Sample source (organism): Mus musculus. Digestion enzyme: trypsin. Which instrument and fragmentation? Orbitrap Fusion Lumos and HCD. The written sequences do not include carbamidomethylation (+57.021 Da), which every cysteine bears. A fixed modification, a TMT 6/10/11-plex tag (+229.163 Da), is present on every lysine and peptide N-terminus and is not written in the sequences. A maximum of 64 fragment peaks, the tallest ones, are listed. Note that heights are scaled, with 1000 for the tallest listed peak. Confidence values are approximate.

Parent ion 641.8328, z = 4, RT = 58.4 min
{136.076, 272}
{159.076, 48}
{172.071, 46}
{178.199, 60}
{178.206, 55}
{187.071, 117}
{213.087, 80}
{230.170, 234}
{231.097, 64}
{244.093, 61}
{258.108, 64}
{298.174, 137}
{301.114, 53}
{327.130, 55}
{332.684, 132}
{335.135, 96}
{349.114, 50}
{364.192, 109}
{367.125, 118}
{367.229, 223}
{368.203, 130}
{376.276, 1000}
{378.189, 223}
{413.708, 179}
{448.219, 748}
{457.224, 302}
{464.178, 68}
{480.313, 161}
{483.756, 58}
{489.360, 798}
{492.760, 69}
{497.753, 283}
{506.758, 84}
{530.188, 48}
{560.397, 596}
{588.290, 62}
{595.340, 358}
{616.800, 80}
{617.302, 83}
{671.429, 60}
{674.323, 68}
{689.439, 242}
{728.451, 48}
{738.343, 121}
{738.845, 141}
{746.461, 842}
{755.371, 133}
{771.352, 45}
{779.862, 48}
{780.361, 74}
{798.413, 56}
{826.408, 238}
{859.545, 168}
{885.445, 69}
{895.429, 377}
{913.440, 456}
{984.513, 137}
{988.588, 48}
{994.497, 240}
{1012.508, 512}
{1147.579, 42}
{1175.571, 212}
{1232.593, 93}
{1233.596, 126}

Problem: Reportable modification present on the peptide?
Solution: No.

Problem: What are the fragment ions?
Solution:
y1 376.276
y2 489.360
y3 560.397
y4 689.439
y5 746.461
y6 859.545
y7 988.588
b1 367.229
b2 480.313
b3 595.340
b3 2+ 298.174
b4 755.371
b4 2+ 378.189
b5 826.408
b5 2+ 413.708
b6 913.440
b6 2+ 457.224
b7 1012.508
b7 2+ 506.758
b8 1175.571
b8 2+ 588.290
b9 1232.593
b9 2+ 616.800
b11 2+ 738.343
y4-H2O 671.429
y5-H2O 728.451
b6-H2O 895.429
b6-H2O 2+ 448.219
b7-H2O 994.497
b7-H2O 2+ 497.753
b12-H2O 2+ 779.862
b12-NH3 2+ 780.361
a5 798.413
a6 885.445
a7 984.513
a8 1147.579
internal-AS 159.076
internal-GN 172.071
internal-GE 187.071
internal-ET-H2O 213.087
internal-ET 231.097
internal-NE 244.093
internal-GEA 258.108
internal-GNE 301.114
internal-YGN 335.135
internal-YGNE 464.178
imm Y 136.076
whole tag 230.170
b9 2+ isotope 617.302
b11 2+ isotope 738.845
b9 isotope 1233.596

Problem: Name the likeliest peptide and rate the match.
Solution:
- HIDCASVYGNETEIGEALK | 0.99

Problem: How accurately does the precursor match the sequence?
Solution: Compared with the calculated m/z (641.8321), the error amounts to +1.1 ppm.

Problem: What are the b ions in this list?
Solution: b1, b2, b3, b4, b5, b6, b7, b8, b9 and b11.